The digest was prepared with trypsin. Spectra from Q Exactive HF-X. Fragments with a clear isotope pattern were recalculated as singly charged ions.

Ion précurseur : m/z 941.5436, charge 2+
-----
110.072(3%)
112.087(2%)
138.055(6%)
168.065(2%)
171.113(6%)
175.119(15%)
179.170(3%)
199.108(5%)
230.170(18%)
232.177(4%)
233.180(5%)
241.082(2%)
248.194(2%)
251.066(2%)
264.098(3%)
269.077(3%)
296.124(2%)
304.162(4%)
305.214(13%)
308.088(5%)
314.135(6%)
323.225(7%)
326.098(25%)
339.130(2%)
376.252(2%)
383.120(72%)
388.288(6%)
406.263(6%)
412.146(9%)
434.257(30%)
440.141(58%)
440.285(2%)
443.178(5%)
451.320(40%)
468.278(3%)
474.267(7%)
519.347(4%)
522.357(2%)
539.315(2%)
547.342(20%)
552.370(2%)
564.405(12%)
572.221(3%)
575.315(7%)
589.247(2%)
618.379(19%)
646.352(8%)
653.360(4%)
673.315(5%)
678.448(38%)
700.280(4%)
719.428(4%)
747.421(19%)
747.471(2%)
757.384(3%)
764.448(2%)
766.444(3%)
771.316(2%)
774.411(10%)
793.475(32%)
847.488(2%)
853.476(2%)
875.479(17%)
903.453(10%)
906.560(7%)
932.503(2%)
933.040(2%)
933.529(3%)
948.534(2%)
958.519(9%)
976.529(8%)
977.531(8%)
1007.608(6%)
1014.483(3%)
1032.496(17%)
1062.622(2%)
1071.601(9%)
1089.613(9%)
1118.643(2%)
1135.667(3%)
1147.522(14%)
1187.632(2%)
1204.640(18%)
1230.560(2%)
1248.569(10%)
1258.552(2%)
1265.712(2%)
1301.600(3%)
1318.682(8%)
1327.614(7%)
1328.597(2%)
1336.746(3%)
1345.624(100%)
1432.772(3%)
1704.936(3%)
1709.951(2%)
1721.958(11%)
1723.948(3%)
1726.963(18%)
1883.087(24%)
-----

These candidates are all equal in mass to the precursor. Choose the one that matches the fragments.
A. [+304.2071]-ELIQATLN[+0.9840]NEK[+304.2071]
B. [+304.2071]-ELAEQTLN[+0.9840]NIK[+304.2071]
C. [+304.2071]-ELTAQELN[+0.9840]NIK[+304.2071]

[+304.2071]-ELAEQTLN[+0.9840]NIK[+304.2071], candidate B. Matched b and y fragment ions: 3 for A, 16 for B and 13 for C.

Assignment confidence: very strong, 99%
Fragment assignments: 305.214 = tag ion, 406.263 = a(1)+, 434.257 = b(1)+, 451.320 = y(1)+, 519.347 = a(2)+, 547.342 = b(2)+, 564.405 = y(2)+, 618.379 = b(3)+, 678.448 = y(3)+, 719.428 = a(4)+, 747.421 = b(4)+, 793.475 = y(4)+, 847.488 = a(5)+, 875.479 = b(5)+, 906.560 = y(5)+, 948.534 = a(6)+, 958.519 = b(6)-H2O+, 976.529 = b(6)+, 977.531 = b(6)+ isotope, 1007.608 = y(6)+, 1071.601 = b(7)-H2O+, 1089.613 = b(7)+, 1118.643 = y(7)-NH3+, 1135.667 = y(7)+, 1204.640 = b(8)+, 1318.682 = b(9)+